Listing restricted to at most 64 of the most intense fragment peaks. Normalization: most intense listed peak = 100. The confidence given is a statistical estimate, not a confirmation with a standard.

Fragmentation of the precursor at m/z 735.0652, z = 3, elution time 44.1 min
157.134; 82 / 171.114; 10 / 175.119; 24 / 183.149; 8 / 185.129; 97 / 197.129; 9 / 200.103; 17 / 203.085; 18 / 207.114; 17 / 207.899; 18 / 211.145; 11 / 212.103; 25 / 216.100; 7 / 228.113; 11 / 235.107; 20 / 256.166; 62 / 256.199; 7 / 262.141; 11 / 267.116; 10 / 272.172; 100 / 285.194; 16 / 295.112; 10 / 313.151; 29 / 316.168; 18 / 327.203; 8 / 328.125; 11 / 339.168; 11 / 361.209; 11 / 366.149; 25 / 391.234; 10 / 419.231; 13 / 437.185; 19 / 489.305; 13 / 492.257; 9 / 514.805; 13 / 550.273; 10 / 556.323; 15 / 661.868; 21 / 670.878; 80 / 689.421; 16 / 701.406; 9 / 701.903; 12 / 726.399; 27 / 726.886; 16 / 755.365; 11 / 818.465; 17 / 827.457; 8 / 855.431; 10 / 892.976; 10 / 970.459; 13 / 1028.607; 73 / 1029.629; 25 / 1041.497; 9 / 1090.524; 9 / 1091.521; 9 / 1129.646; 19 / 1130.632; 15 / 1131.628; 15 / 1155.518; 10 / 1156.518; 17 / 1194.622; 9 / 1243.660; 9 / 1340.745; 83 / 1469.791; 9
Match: ALAYMALEPNTPIESIKVDK
Confidence: 99%
Competing matches: none
Theoretical neutral mass: 2202.1606 Da
Matched intensity: 68%
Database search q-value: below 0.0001
Protein: 3-isopropylmalate dehydratase large subunit (leuC, A0AA88Z0W0)
Order taken from the database: A1-L2, A6-L7, P9-N10, P12-I13, S15-I16, D19-K20
Labelled peaks:
  157.134 a2
  183.149 int. PI-CO
  185.129 b2
  203.085 int. MA
  207.114 int. AY-CO
  211.145 int. PI
  212.103 int. PN
  216.100 int. NT
  235.107 int. AY
  256.166 b3
  262.141 y2
  267.116 int. YM-CO
  295.112 int. YM
  313.151 int. PNT
  316.168 int. MAL
  361.209 y3
  366.149 int. AYM
  391.234 a4
  419.231 b4
  437.185 int. AYMA
  489.305 y4
  514.805 y9^2
  550.273 b5
  556.323 y10-H2O^2
  661.868 y12-H2O^2
  670.878 y12^2
  689.421 y6
  726.399 y13-H2O^2
  726.886 y13-NH3^2
  818.465 y7
  827.457 y15^2
  892.976 y16^2
  1028.607 y9
  1129.646 y10
  1340.745 y12
  1469.791 y13

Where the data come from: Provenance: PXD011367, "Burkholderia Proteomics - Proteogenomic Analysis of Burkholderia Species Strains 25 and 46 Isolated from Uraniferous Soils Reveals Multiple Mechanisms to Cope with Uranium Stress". The sample comes from Burkholderia sp. H5.7(2011). The sample: strain: SRS-46; genome: SAMN08567954; material: cells; treatment: untreated (no uranium); dose: 0 µM uranium; time: 1 day; medium: 4 M medium with 0.04% yeast extract. Digestion was done with trypsin. The data come from Q Exactive.